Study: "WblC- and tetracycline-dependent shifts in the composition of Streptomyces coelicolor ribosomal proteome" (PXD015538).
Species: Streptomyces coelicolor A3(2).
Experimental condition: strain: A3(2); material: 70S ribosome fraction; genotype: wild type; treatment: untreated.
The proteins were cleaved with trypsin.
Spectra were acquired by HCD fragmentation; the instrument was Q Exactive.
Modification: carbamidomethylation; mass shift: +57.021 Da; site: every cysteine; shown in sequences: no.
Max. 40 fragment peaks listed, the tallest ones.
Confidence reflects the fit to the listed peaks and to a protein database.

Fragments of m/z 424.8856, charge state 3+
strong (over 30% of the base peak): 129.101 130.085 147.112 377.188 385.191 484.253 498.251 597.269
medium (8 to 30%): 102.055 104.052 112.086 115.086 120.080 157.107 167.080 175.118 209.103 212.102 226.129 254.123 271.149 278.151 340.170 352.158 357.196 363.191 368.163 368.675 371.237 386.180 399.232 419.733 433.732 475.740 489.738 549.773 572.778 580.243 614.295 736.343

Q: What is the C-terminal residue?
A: Lysine, K.

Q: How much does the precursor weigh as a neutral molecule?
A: 1271.635 Da, where the mass equals 3 times (m/z − 1.00728).

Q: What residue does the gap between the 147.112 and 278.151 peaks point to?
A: The residue mass of methionine (M) is 131.040, which matches the gap of 131.039.

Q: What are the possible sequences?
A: RNNPDRLEMK 0.99

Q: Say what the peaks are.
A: immonium E 102.055 | immonium M 104.052 | immonium R-NH3 112.086 | y1-H2O+ 129.101 | y1-NH3+ 130.085 | y1+ 147.112 | internal NP 212.102 | b2-NH3+ 254.123 | b2+ 271.149 | y2+ 278.151 | a3+ 357.196 | b3-NH3+ 368.163 | b6-NH3++ 368.675 | b6++ 377.188 | b3+ 385.191 | internal RLE 399.232 | b7++ 433.732 | b8-NH3++ 489.738 | b8++ 498.251 | b5-NH3+ 580.243 | b5+ 597.269 | b6-NH3+ 736.343

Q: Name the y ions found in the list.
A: y1 and y2.

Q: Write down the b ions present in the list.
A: b2, b3, b5, b6, b7 and b8.